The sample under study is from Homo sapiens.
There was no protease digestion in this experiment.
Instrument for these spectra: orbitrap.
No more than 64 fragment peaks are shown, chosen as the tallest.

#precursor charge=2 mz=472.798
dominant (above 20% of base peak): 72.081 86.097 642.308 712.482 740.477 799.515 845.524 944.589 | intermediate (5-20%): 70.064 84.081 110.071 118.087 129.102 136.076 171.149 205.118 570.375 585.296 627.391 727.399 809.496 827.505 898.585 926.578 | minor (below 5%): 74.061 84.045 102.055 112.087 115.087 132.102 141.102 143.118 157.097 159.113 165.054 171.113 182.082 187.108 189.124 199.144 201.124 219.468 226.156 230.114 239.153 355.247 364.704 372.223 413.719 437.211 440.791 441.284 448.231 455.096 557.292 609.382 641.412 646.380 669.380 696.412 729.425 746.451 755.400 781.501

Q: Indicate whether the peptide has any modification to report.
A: None.

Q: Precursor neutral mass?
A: M = (m/z − 1.00728) × 2 = 943.581 Da.

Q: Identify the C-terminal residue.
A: V, valine.

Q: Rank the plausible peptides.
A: VVRSKGLSV [very high]

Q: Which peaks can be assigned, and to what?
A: 118.087 (y1), 205.118 (y2), 746.451 (y7), 845.524 (y8), 199.144 (b2), 355.247 (b3), 570.375 (b5), 627.391 (b6), 740.477 (b7), 827.505 (b8), 187.108 (y2-H2O), 729.425 (y7-NH3), 609.382 (b6-H2O), 809.496 (b8-H2O), 171.149 (a2), 712.482 (a7), 799.515 (a8), 944.589 (p), 72.081 (V immonium), 84.081 (K-NH3 immonium), 86.097 (L/I immonium), 112.087 (R-NH3 immonium)

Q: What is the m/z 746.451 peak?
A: The ion observed at m/z 746.451 is y7. It represents the last 7 residues (RSKGLSV), charge 1+.